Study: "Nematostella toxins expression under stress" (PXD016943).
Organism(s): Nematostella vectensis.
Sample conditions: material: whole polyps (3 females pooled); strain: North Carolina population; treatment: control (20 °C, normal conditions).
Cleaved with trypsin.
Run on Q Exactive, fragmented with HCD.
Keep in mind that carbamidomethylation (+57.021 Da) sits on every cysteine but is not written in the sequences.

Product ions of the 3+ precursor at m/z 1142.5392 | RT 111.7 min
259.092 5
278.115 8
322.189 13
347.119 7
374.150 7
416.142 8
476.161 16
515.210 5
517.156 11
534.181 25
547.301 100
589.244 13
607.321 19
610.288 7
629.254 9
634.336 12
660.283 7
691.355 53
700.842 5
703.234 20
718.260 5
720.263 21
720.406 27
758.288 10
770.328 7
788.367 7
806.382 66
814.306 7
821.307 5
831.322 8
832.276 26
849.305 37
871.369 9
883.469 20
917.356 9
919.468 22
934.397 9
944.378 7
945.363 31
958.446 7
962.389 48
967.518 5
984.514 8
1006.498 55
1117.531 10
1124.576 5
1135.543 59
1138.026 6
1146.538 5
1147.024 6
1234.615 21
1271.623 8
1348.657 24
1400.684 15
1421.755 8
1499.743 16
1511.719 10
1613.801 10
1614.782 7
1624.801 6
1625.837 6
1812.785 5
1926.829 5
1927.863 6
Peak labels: 322.19 y2; 547.30 y5; 634.34 y6; 691.36 y7; 806.38 y8; 919.47 y9; 1006.50 y10; 1135.54 y11; 1234.62 y12; 1348.66 y13; 1511.72 y14; 607.32 b5; 720.41 b6; 883.47 b7; 984.51 b8; 1271.62 b11; 1400.68 b12; 700.84 b12(2+); 1499.74 b13; 1613.80 b14; 788.37 y8-18; 1117.53 y11-18; 1124.58 b10-18; 259.09 internal EE; 278.12 internal YN; 416.14 internal NGDE
Candidate: LNLHEIYTGTEEVNGDEYNVESIDGSPGAFR (confidence 99%)
Mods: none
Molecular formula: C148H221N39O55
Calculated mass: 3424.5695 Da
Mass error: +7.7 ppm
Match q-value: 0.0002
Measured neutral mass: 3424.596 Da
Order not fixed by the main ion series: L1-E5, G9-E11, G15-E17, P27-A29, F30-R31